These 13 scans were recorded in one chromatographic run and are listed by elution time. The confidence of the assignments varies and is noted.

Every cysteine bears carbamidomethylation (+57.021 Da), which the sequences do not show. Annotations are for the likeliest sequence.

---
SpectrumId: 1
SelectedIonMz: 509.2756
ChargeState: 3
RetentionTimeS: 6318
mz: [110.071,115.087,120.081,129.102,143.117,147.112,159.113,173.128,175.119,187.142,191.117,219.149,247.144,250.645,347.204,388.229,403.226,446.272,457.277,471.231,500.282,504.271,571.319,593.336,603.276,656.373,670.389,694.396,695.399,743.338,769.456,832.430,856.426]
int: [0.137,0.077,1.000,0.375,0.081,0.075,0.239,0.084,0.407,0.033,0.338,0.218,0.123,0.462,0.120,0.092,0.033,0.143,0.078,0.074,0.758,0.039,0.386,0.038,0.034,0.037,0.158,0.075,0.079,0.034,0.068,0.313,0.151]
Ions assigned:
- y1, 175.119
- y3, 403.226
- y4, 500.282
- y4++, 250.645
- y5, 571.319
- y6, 670.389
- b7, 743.338
- b8, 856.426
- a2, 191.117
- immonium H, 110.071
- immonium F, 120.081
Match: AFTQHTGIVAPLDR - toss-up; or AFTQHTGLVAPLDR - toss-up

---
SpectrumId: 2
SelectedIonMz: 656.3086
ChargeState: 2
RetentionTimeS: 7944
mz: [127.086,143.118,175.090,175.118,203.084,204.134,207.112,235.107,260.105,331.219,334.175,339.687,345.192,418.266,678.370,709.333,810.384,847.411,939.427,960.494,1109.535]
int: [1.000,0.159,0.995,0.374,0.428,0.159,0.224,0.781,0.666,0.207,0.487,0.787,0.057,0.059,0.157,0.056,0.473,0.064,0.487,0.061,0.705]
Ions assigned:
- y2, 204.134
- y4, 418.266
- y6, 709.333
- y7, 810.384
- y8, 939.427
- y10, 1109.535
- b2, 203.084
- b3, 260.105
- a2, 175.090
Match: AMGLETCMTLGK - near certain
Calculated monoisotopic mass: 1310.6033 Da

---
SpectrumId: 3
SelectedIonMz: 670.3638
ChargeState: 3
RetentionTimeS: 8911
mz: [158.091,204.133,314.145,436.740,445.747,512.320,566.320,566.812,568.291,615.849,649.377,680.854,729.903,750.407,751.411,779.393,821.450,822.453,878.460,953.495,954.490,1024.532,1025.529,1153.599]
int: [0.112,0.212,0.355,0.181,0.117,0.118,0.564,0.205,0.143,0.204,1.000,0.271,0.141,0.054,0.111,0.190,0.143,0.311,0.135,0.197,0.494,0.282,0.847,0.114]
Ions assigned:
- y2, 204.133
- y7, 779.393
- y8, 878.460
- y13++, 680.854
- b4, 512.320
- b5, 649.377
- b8++, 445.747
- b10++, 566.320
- b11++, 615.849
- b13++, 729.903
- b8-H2O++, 436.740
Match: RLIEHPGSLQVIDFAEGK - very likely
Calculated monoisotopic mass: 2008.0742 Da

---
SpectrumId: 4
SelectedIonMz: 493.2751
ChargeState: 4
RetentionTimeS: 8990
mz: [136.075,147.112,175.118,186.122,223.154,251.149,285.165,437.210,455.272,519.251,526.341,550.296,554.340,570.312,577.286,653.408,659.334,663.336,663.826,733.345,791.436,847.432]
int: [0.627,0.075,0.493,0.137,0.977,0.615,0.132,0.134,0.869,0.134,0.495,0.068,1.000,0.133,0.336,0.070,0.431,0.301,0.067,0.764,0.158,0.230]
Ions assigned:
- y1, 175.118
- y3, 437.210
- y4, 550.296
- y6, 791.436
- y10++, 659.334
- b2, 285.165
- b4, 455.272
- b5, 554.340
- b6, 653.408
- y9-NH3++, 577.286
- a5, 526.341
Match: RQIGVVFQNHQLLFDR - near certain
Calculated monoisotopic mass: 1969.0646 Da

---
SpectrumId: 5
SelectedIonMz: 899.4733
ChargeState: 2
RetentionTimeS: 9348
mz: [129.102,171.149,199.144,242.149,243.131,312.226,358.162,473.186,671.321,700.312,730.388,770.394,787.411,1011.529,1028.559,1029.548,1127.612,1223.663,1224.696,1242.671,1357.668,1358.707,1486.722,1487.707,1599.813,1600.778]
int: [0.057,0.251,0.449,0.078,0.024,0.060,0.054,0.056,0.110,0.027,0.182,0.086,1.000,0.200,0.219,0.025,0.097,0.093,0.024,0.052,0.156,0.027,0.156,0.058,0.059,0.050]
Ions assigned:
- y6, 730.388
- y7, 787.411
- y9, 1028.559
- y10, 1127.612
- y11, 1242.671
- y12, 1357.668
- y13, 1486.722
- y14, 1599.813
- b2, 199.144
- b3, 312.226
- b6, 671.321
- b7, 770.394
- b9, 1011.529
- y1-H2O, 129.102
- a2, 171.149
- internal QI, 242.149
- internal IE, 243.131
- internal IED, 358.162
- internal IEDD, 473.186
Match: VVIEDDVQIGPNCVIK - near certain
Calculated monoisotopic mass: 1796.9342 Da

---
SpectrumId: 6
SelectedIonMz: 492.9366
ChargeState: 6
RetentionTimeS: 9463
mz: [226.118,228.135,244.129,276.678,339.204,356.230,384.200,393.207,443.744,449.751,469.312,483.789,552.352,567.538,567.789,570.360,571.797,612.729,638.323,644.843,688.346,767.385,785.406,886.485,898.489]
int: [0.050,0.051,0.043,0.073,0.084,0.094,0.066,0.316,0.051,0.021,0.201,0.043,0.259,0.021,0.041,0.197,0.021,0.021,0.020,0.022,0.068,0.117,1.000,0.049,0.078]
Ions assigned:
- y6, 688.346
- y7, 785.406
- y7++, 393.207
- y8, 898.489
- y8++, 449.751
- y11++, 644.843
- b3, 356.230
- b4, 469.312
- b5, 570.360
- y7-H2O, 767.385
- y7-H2O++, 384.200
- b3-NH3, 339.204
- b5-H2O, 552.352
- b5-H2O++, 276.678
- internal LN, 228.135
- internal DK, 244.129
Match: KLNLTVSSLNHVETGAFDKLPGHTFAR - very likely
Calculated monoisotopic mass: 2951.5617 Da

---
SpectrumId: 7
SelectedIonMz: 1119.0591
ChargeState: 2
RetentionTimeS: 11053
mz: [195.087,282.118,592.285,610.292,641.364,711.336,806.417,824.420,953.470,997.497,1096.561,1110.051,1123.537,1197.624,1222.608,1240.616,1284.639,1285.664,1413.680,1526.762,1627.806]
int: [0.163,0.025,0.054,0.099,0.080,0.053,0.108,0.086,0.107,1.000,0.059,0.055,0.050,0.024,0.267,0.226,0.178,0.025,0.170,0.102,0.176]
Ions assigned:
- y5, 641.364
- y9, 997.497
- y10, 1096.561
- y11, 1197.624
- y12, 1284.639
- y13, 1413.680
- y14, 1526.762
- y15, 1627.806
- b2, 195.087
- b3, 282.118
- b6, 610.292
- b7, 711.336
- b8, 824.420
- b9, 953.470
- b12, 1240.616
- b6-H2O, 592.285
- b8-H2O, 806.417
- b11-H2O, 1123.537
- b12-H2O, 1222.608
- prec-H2O++, 1110.051
Match: GHSQSLTLESTVPGSDLSFFK - near certain
Calculated monoisotopic mass: 2236.1012 Da

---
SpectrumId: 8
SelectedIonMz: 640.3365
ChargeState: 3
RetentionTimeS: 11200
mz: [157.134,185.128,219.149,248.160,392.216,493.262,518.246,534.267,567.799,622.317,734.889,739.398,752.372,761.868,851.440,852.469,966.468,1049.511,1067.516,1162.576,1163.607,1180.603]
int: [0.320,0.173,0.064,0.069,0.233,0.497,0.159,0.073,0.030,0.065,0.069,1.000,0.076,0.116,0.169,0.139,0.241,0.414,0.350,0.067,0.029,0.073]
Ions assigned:
- y2, 248.160
- y4, 392.216
- y5, 493.262
- y7, 739.398
- b2, 185.128
- b7, 752.372
- b8, 851.440
- b9, 966.468
- b10, 1067.516
- b10++, 534.267
- b11, 1180.603
- y6-H2O, 622.317
- b10-H2O, 1049.511
- b11-H2O, 1162.576
- a2, 157.134
Match: ALALHMDVDTLVFTGSTK - near certain
Calculated monoisotopic mass: 1917.9870 Da

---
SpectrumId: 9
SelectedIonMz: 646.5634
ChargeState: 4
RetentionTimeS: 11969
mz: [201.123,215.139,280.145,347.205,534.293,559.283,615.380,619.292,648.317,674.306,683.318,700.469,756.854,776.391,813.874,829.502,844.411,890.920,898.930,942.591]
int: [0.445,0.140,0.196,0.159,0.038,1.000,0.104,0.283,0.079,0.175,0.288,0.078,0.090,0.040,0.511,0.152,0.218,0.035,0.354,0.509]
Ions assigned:
- y3, 347.205
- y5, 559.283
- y5++, 280.145
- y6, 674.306
- y8, 844.411
- b9++, 619.292
- b10++, 683.318
- b11++, 756.854
- b12++, 813.874
- b14++, 898.930
Match: ARFEFRWEDQFNLGLDPDTAR - very likely
Calculated monoisotopic mass: 2582.2302 Da

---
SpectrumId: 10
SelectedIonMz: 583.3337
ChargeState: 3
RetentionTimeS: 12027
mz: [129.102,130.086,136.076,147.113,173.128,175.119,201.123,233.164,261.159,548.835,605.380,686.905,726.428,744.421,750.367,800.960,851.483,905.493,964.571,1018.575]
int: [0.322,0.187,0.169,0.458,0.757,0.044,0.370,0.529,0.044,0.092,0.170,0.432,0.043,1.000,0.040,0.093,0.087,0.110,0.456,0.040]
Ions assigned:
- y1, 175.119
- y7, 726.428
- y10++, 548.835
- y11++, 605.380
- y12++, 686.905
- y13++, 744.421
- y14++, 800.960
- b2, 261.159
- a2, 233.164
- immonium Y, 136.076
Match: FLDYLTRLPGVANIR - near certain
Calculated monoisotopic mass: 1746.9781 Da

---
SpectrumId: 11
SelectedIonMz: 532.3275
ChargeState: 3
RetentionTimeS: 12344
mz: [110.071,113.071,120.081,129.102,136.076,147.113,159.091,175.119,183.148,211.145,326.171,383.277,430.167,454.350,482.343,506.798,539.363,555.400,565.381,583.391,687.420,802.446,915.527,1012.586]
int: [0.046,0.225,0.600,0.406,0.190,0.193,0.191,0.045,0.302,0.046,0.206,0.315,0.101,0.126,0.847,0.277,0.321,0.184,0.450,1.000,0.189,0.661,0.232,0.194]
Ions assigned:
- y1, 147.113
- y5, 687.420
- y6, 802.446
- y7, 915.527
- y8, 1012.586
- y8++, 506.798
- b3, 383.277
- b4, 482.343
- b5, 583.391
- y1-H2O, 129.102
- b5-H2O, 565.381
- a4, 454.350
- a5, 555.400
- internal PL-CO, 183.148
- internal PL, 211.145
- internal PLD, 326.171
- immonium W, 159.091
Match: RLLVTPLDWQLLK - near certain
Calculated monoisotopic mass: 1593.9606 Da

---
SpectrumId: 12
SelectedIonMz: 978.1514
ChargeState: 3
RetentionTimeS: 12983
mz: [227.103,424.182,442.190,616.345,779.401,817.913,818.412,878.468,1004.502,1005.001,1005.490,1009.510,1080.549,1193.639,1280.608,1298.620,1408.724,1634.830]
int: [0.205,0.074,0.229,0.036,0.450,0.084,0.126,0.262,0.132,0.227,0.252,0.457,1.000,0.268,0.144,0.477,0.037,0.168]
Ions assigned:
- y5, 616.345
- y6, 779.401
- y7, 878.468
- y8, 1009.510
- y9, 1080.549
- y10, 1193.639
- y12, 1408.724
- y14, 1634.830
- y14++, 817.913
- b13, 1298.620
- b13-H2O, 1280.608
- internal EP, 227.103
- internal PESQ, 442.190
- y14++ 13C, 818.412
Match: EQADSGKPTAIAEPESQIAMVYQELAR - very likely
Calculated monoisotopic mass: 2931.4284 Da

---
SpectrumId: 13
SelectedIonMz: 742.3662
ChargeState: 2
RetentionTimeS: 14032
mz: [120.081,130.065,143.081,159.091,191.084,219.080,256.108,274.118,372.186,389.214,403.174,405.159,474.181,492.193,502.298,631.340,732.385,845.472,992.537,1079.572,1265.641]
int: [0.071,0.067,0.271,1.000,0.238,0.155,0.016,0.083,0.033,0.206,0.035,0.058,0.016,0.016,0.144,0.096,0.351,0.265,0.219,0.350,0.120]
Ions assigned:
- y3, 389.214
- y4, 502.298
- y5, 631.340
- y6, 732.385
- y7, 845.472
- y8, 992.537
- y9, 1079.572
- y10, 1265.641
- b2, 219.080
- b3, 405.159
- b4, 492.193
- y3-NH3, 372.186
- b4-H2O, 474.181
- a2, 191.084
- internal WS-H2O, 256.108
- internal WS, 274.118
- immonium F, 120.081
- immonium W, 159.091
Match: SMWSFLTELNQK - near certain
Calculated monoisotopic mass: 1482.7177 Da

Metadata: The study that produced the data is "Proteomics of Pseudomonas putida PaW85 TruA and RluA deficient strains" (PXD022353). The specimen is from Pseudomonas putida KT2440. Conditions of this sample: strain: PaW85 (KT2440 isogenic); material: whole cells; genotype: truA deletion; medium: M9 glucose + casamino acids; time: mid-log phase. Digestion enzyme: trypsin. Instrument = LTQ Orbitrap XL.